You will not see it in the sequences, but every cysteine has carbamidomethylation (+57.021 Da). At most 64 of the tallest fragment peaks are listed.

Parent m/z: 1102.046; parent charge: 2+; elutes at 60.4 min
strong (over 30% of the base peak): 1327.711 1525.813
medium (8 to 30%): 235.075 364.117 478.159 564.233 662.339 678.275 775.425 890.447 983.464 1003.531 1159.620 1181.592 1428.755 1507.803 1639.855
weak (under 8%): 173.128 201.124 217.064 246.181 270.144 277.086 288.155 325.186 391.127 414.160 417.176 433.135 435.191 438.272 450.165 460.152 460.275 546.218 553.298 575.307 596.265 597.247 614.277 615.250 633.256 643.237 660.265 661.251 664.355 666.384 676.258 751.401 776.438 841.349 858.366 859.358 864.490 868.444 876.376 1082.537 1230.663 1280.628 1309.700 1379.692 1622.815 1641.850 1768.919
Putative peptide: TVSM[Oxidation]ENPTPAGVIDISDDVVK
How sure: 0.99
Not ruled out: none
Modifications: oxidation on M4
Elemental formula: C93H155N23O36S
Share of listed intensity explained: 84%
Backbone bonds with an ion: 16 of 20
What each peak is: 246.181 y2; 460.275 y4; 575.307 y5; 662.339 y6; 775.425 y7; 890.447 y8; 1003.531 y9; 1159.620 y11; 1230.663 y12; 1327.711 y13; 664.355 y13^2; 1428.755 y14; 1525.813 y15; 1639.855 y16; 201.124 b2; 288.155 b3; 435.191 b4; 564.233 b5; 678.275 b6; 876.376 b8; 1309.700 y13-H2O; 1507.803 y15-H2O; 1622.815 y16-NH3; 270.144 b3-H2O; 417.176 b4-H2O; 546.218 b5-H2O; 614.277 b6-CH4SO; 660.265 b6-H2O; 661.251 b6-NH3; 858.366 b8-H2O; 859.358 b8-NH3; 173.128 a2; 217.064 internal SM[Oxidation]-H2O; 235.075 internal SM[Oxidation]; 277.086 internal M[Oxidation]E; 325.186 internal PAGV; 364.117 internal SM[Oxidation]E; 391.127 internal M[Oxidation]EN; 438.272 internal PAGVI; 478.159 internal SM[Oxidation]EN; 553.298 internal PAGVID

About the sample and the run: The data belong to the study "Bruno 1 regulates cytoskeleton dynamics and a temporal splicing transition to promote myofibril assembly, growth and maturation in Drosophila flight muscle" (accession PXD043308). The origin of the sample is Drosophila melanogaster. Recorded for this sample: material: flight muscle. The digesting enzyme was trypsin. MS2 spectra: HCD, acquired on Q Exactive HF.